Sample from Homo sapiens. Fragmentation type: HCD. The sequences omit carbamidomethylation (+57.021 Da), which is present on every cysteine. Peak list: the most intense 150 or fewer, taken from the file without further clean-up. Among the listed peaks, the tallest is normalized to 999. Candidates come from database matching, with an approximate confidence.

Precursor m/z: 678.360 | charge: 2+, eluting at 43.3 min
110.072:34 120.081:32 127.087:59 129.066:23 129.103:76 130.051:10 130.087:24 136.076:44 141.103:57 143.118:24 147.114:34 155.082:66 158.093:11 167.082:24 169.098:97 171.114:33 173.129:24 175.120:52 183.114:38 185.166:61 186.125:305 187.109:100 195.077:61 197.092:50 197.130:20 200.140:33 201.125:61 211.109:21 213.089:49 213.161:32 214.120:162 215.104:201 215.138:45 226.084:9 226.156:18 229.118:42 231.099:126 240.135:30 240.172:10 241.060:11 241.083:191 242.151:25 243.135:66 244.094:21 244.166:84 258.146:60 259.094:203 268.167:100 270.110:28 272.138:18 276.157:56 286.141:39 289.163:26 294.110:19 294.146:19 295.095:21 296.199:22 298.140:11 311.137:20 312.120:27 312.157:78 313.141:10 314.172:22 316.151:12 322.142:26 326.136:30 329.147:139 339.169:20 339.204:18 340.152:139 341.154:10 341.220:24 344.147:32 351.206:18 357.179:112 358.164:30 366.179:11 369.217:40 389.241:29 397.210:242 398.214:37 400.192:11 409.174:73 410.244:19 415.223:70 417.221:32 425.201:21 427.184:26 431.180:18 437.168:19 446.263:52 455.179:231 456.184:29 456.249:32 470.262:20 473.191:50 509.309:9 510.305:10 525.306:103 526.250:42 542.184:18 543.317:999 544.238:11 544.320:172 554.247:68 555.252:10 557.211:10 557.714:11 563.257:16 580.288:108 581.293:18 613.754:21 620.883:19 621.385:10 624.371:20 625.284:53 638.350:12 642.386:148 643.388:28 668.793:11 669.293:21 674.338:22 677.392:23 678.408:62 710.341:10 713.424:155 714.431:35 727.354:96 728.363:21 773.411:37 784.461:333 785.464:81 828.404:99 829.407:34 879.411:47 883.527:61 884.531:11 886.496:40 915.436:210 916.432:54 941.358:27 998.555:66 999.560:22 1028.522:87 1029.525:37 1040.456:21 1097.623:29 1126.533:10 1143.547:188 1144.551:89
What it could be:
#1 EEVDVAAVPGLEK (confidence 0.99)
Mods: none; Elemental formula: C59H98N14O22; Protein's organism: Homo sapiens; Precursor neutral mass: 1354.705 Da
Peaks accounted for: 147.114 = y1 | 276.157 = y2 | 389.241 = y3 | 446.263 = y4 | 543.317 = y5 | 642.386 = y6 | 713.424 = y7 | 784.461 = y8 | 883.527 = y9 | 998.555 = y10 | 1097.623 = y11 | 259.094 = b2 | 358.164 = b3 | 473.191 = b4 | 129.103 = y1-H2O | 130.087 = y1-NH3 | 258.146 = y2-H2O | 525.306 = y5-H2O | 624.371 = y6-H2O | 241.083 = b2-H2O | 340.152 = b3-H2O | 455.179 = b4-H2O | 554.247 = b5-H2O | 625.284 = b6-H2O | 231.099 = a2 | 127.087 = internal PG-CO | 143.118 = internal VA-CO | 155.082 = internal PG | 171.114 = internal VA | 187.109 = internal VD-CO | 197.130 = internal VP | 201.125 = internal EV-CO | 211.109 = internal EV-H2O | 215.104 = internal VD | 229.118 = internal EV | 242.151 = internal VAA | 243.135 = internal LE | 268.167 = internal AVP | 286.141 = internal DVA | 314.172 = internal VDV | 326.136 = internal EVD-H2O | 339.204 = internal AAVP | 341.220 = internal VAAV | 344.147 = internal EVD | 357.179 = internal DVAA | 397.210 = internal PGLE | 341.154 = b3-H2O 13C | 398.214 = internal PGLE 13C | 456.184 = b4-H2O 13C | 544.320 = y5 13C | 555.252 = b5-H2O 13C | 643.388 = y6 13C | 714.431 = y7 13C | 785.464 = y8 13C | 884.531 = y9 13C | 999.560 = y10 13C